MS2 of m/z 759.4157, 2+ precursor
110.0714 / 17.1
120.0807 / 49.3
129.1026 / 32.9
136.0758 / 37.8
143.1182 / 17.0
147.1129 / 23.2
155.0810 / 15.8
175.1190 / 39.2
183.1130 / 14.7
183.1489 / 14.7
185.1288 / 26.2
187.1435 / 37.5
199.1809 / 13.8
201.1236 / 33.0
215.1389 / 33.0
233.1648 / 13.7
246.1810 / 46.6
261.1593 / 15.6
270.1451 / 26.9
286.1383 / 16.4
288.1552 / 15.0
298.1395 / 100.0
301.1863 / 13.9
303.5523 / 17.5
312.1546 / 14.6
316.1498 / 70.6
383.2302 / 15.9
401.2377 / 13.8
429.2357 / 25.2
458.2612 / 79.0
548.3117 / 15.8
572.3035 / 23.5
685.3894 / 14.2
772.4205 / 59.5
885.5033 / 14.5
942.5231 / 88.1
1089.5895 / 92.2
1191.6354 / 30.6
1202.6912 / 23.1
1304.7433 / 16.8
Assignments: {"y1 +K": 147.1129, "y2 +V": 246.1810, "y4 +PD": 458.2612, "y5 +N": 572.3035, "y6 +L": 685.3894, "y7 +S": 772.4205, "y8 +I": 885.5033, "y9 +G": 942.5231, "y10 +F": 1089.5895, "b3 +N[+0.9840]SI": 316.1498, "b4 +I": 429.2357, "y1-H2O": 129.1026, "b3-H2O": 298.1395, "a3": 288.1552, "a4": 401.2377, "int SI-H2O": 183.1130, "int SI": 201.1236, "int IF-CO": 233.1648, "int IF": 261.1593, "int PDV": 312.1546, "imm F": 120.0807}
Assignment: N[+0.9840]SIIFGISLNPDVK
Estimated probability: 98%
Could also be: none
Mods: deamidation on N1
Monoisotopic mass: 1516.8137 Da
Error: +2.1 ppm
Share of listed intensity explained: 66%
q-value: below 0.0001
Precursor neutral mass: 1516.817 Da

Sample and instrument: Species sampled: Bos taurus. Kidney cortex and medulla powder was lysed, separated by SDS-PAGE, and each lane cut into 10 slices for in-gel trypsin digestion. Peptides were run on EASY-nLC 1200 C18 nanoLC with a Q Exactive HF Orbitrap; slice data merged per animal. Conditions of this sample: strain: German Holstein; material: kidney cortex and medulla; medium: total mixed ration, 15% crude protein. The proteins were cleaved with trypsin. Mass spectrometer used: Q Exactive HF.